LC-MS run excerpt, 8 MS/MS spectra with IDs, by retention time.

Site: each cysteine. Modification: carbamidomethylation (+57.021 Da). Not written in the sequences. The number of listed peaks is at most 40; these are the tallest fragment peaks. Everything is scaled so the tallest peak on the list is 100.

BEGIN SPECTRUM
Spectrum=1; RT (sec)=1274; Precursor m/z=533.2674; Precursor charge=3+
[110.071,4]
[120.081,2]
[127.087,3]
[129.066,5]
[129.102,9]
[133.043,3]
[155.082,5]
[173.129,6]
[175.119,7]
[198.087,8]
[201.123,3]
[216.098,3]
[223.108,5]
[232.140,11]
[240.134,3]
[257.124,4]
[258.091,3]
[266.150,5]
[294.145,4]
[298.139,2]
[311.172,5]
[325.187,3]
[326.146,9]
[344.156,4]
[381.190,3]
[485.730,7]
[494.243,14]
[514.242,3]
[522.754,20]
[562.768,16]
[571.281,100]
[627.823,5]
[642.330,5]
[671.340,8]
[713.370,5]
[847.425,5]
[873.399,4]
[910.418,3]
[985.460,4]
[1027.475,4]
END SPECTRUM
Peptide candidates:
1. GAQSLPGPCAAAREGR: 99%
Calculated mass: 1596.7791 Da; Bond coverage: 8 of 15; Residues the ladder does not order: G1-A2, P8-E14
Matched peaks: 127.087 is PG-CO internal, 129.066 is b2, 133.043 is imm(C(cam)), 155.082 is PG internal, 173.129 is SL-CO internal, 175.119 is y1, 198.087 is QS-H2O internal, 201.123 is SL internal, 216.098 is QS internal, 232.140 is y2, 257.124 is b3, 258.091 is PC internal, 326.146 is b4-H2O, 344.156 is b4, 485.730 is y9-NH3++, 494.243 is y9++, 514.242 is y10-NH3++, 522.754 is y10++, 562.768 is y11-NH3++, 571.281 is y11++, 627.823 is y12++, 642.330 is y6-NH3, 671.340 is y13++, 713.370 is y7-NH3, 873.399 is y8-NH3, 1027.475 is y10-NH3

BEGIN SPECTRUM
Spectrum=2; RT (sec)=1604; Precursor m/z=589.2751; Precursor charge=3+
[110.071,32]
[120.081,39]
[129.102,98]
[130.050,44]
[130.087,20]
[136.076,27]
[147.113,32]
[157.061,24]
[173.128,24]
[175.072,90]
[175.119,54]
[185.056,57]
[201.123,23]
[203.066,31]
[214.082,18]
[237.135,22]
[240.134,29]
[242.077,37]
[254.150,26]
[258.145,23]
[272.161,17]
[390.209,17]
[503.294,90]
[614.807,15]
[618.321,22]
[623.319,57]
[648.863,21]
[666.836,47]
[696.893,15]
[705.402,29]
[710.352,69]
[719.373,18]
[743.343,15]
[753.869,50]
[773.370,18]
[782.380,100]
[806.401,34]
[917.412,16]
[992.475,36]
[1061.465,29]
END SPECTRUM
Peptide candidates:
1. DSGSSSPRWSTDLQSR: 99%
Calculated mass: 1764.8027 Da; Bond coverage: 12 of 15; Residues the ladder does not order: D1-S2, P7-R8, Q14-S15
Matched peaks: 175.072 is a2, 175.119 is y1, 185.056 is b2-H2O, 203.066 is b2, 242.077 is b3-H2O, 390.209 is y3, 503.294 is y4, 614.807 is y10-NH3++, 618.321 is y5, 623.319 is y10++, 666.836 is y11++, 710.352 is y12++, 719.373 is y6, 743.343 is PRWSTD internal, 753.869 is y13++, 773.370 is y14-H2O++, 782.380 is y14++, 806.401 is y7, 992.475 is y8

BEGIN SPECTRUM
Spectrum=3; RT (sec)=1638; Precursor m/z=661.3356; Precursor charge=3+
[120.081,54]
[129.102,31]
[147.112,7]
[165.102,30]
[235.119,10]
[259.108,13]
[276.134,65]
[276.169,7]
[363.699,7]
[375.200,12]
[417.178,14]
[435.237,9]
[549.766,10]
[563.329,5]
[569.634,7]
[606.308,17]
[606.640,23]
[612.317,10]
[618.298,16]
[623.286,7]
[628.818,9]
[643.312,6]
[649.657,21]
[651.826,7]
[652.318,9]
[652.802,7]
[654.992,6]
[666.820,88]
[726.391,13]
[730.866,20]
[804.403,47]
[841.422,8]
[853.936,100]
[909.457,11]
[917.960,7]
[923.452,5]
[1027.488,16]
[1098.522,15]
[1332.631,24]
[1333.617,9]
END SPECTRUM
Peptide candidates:
1. FQVFKPHAGEDYKYPR: 99%
Calculated mass: 1980.9846 Da; Bond coverage: 12 of 15; Residues the ladder does not order: G9-E10, Y14-R16
Matched peaks: 120.081 is imm(F), 235.119 is PH internal, 259.108 is b2-NH3, 276.134 is b2, 276.169 is FK internal, 363.699 is y5++, 375.200 is b3, 435.237 is y3, 549.766 is y9++, 563.329 is y4, 612.317 is y15+++, 618.298 is y10++, 628.818 is b11++, 666.820 is y11++, 726.391 is y5, 730.866 is y12++, 804.403 is y13++, 841.422 is y6, 853.936 is y14++, 909.457 is y15-NH3++, 917.960 is y15++, 1027.488 is y8, 1098.522 is y9, 1332.631 is y11

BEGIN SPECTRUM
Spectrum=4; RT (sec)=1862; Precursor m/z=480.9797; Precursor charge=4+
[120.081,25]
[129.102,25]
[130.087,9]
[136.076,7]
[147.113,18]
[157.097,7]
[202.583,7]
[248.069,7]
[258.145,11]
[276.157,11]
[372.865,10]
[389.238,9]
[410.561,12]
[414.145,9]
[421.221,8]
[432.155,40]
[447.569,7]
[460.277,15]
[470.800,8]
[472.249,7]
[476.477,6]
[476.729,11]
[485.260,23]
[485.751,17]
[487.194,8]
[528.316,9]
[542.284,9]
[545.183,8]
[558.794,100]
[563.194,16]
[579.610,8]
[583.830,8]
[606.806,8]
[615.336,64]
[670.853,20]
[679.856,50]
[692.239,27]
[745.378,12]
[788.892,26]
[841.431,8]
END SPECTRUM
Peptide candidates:
1. PSCSMELFERSHALEK: 99%
Calculated mass: 1919.8870 Da; Bond coverage: 11 of 15; Residues the ladder does not order: P1-S2, E9-H12
Matched peaks: 120.081 is imm(F), 129.102 is y1-H2O, 130.087 is y1-NH3, 147.113 is y1, 157.097 is a2, 248.069 is SC internal, 258.145 is y2-H2O, 276.157 is y2, 372.865 is y9+++, 389.238 is y3, 410.561 is y10+++, 414.145 is b4-H2O, 432.155 is b4, 460.277 is y4, 476.477 is parent-H2O++++, 476.729 is parent-H2O++++ 13C, 485.260 is y8++, 545.183 is b5-H2O, 558.794 is y9++, 563.194 is b5, 579.610 is y14+++, 615.336 is y10++, 670.853 is y11-H2O++, 679.856 is y11++, 692.239 is b6, 745.378 is y12++, 788.892 is y13++

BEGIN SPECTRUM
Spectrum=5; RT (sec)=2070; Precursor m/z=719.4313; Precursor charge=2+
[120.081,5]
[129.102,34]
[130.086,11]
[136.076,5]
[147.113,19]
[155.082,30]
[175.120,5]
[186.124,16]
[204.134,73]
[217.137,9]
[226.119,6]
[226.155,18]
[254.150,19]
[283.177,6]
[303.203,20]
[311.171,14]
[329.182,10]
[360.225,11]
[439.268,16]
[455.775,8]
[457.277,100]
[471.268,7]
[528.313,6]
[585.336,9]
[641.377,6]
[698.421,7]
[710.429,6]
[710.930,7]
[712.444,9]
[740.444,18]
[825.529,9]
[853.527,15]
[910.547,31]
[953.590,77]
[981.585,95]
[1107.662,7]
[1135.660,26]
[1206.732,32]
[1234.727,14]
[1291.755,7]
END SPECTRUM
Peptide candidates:
1. GGSLRVAVLGAPGVGK: 99%
Calculated mass: 1436.8463 Da; Bond coverage: 10 of 15; Residues the ladder does not order: G1-R5, V6-A7
Matched peaks: 129.102 is y1-H2O, 130.086 is y1-NH3, 147.113 is y1, 155.082 is PG internal, 186.124 is y2-H2O, 204.134 is y2, 226.119 is GAP internal, 254.150 is PGV internal, 303.203 is y3, 311.171 is PGVG internal, 360.225 is y4, 455.775 is b10++, 457.277 is y5, 471.268 is b5, 528.313 is y6, 585.336 is y7, 641.377 is b7, 698.421 is y8, 710.429 is parent-H2O++, 710.930 is parent-H2O++ 13C, 712.444 is a8, 740.444 is b8, 825.529 is a9, 853.527 is b9, 910.547 is b10, 953.590 is a11, 981.585 is b11, 1107.662 is a13, 1135.660 is b13, 1206.732 is a14, 1234.727 is b14, 1291.755 is b15

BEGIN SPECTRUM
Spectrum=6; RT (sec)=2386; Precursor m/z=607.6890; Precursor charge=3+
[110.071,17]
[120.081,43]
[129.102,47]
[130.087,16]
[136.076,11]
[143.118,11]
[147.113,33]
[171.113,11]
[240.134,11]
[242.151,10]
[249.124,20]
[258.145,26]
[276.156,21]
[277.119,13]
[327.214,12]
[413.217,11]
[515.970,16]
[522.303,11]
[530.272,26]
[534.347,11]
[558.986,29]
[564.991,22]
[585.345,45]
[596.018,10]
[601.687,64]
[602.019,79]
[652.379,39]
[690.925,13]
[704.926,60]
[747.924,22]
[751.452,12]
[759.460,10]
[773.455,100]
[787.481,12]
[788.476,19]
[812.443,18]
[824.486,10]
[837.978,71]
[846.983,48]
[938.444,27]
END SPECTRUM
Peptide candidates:
1. GLRPLDVAFLRAVHEK: 90%
Calculated mass: 1820.0421 Da; Bond coverage: 7 of 15; Residues the ladder does not order: G1-L2, P4-D6, A8-V13
Matched peaks: 110.071 is imm(H), 120.081 is imm(F), 129.102 is y1-H2O, 130.087 is y1-NH3, 143.118 is a2, 147.113 is y1, 171.113 is b2, 258.145 is y2-H2O, 276.156 is y2, 327.214 is b3, 413.217 is y3, 585.345 is y10++, 601.687 is parent-H2O+++, 602.019 is parent-NH3+++, 652.379 is b6, 704.926 is b13++, 747.924 is y13++, 751.452 is b7, 773.455 is b14++, 837.978 is b15++

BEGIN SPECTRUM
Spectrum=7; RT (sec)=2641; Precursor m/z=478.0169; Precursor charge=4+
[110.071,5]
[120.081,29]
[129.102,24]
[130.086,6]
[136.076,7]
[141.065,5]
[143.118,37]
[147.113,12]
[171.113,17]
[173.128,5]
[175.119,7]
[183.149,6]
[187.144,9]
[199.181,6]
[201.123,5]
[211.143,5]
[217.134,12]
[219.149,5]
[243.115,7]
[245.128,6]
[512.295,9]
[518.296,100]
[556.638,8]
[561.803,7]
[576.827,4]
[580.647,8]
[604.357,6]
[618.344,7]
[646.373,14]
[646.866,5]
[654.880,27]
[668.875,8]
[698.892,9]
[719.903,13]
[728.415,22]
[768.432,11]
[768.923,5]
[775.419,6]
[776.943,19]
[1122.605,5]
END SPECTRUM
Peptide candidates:
1. AVADPFTYSLLRRPFR: 90%
Calculated mass: 1908.0370 Da; Bond coverage: 7 of 15; Residues the ladder does not order: A1-V2, Y8-F15
Matched peaks: 120.081 is imm(F), 136.076 is imm(Y), 143.118 is a2, 171.113 is b2, 173.128 is SL-CO internal, 175.119 is y1, 201.123 is SL internal, 217.134 is PF-CO internal, 245.128 is PF internal, 518.296 is y12+++, 556.638 is y13+++, 604.357 is y9++, 646.373 is y10-NH3++, 654.880 is y10++, 719.903 is y11-NH3++, 728.415 is y11++, 768.432 is y12-NH3++, 776.943 is y12++

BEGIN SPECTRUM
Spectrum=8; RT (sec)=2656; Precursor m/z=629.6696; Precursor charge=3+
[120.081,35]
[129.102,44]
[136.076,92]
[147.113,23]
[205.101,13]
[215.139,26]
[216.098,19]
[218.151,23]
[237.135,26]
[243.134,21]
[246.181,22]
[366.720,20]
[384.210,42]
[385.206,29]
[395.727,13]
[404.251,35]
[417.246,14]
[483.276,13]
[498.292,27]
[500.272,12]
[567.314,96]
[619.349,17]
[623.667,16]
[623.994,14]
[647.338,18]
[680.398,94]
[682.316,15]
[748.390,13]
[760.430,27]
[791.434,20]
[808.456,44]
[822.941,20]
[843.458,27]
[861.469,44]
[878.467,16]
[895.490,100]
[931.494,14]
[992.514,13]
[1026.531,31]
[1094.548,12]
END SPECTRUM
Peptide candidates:
1. LEKEFLTMSQLYSVAK: 99%
Calculated mass: 1885.9859 Da; Bond coverage: 12 of 15; Residues the ladder does not order: L1-E2, K3-E4, S13-V14
Matched peaks: 120.081 is imm(F), 129.102 is y1-H2O, 136.076 is imm(Y), 147.113 is y1, 215.139 is a2, 216.098 is SQ internal, 218.151 is y2, 243.134 is b2, 395.727 is y7-H2O++, 404.251 is y4, 500.272 is b4, 567.314 is y5, 619.349 is a5, 623.667 is parent-H2O+++, 623.994 is parent-NH3+++, 647.338 is b5, 680.398 is y6, 760.430 is b6, 791.434 is y7-NH3, 808.456 is y7, 822.941 is y14++, 843.458 is b7-H2O, 861.469 is b7, 878.467 is y8-NH3, 895.490 is y8, 992.514 is b8, 1026.531 is y9

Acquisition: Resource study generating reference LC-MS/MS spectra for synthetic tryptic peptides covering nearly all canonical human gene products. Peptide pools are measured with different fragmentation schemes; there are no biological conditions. Conditions of this sample: run type: standard. Acquired with HCD fragmentation. Source: synthetic peptides.